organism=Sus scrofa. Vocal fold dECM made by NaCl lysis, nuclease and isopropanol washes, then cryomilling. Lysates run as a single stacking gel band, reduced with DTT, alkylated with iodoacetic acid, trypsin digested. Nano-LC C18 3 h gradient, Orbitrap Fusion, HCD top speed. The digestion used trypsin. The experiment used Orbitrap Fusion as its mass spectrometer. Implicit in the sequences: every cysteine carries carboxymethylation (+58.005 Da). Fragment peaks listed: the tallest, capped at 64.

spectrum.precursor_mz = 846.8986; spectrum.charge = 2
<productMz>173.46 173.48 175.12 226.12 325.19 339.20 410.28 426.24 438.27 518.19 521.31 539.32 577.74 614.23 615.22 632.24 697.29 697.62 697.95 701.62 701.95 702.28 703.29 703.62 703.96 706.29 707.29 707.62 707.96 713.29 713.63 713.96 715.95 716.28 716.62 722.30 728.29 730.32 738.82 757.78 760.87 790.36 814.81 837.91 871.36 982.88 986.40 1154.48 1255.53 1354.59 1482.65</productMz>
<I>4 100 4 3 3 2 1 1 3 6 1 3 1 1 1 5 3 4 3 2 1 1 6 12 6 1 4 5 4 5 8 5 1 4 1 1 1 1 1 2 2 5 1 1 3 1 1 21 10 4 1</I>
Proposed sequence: LPQVTPADSGEYVCR, probability 99%
Chemical formula: C72H113N19O26S
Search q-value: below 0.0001
Neutral mass: 1691.783 Da
Order taken from the database: P6-D8, S9-C14
Identified fragments: y1 = 175.12; y7 = 871.36; y10 = 1154.48; y10++ = 577.74; y11 = 1255.53; y12 = 1354.59; y13 = 1482.65; y14++ = 790.36; b3 = 339.20; b4 = 438.27; b5 = 539.32; b5-H2O = 521.31; a4 = 410.28; internal PQV = 325.19; internal PQVT = 426.24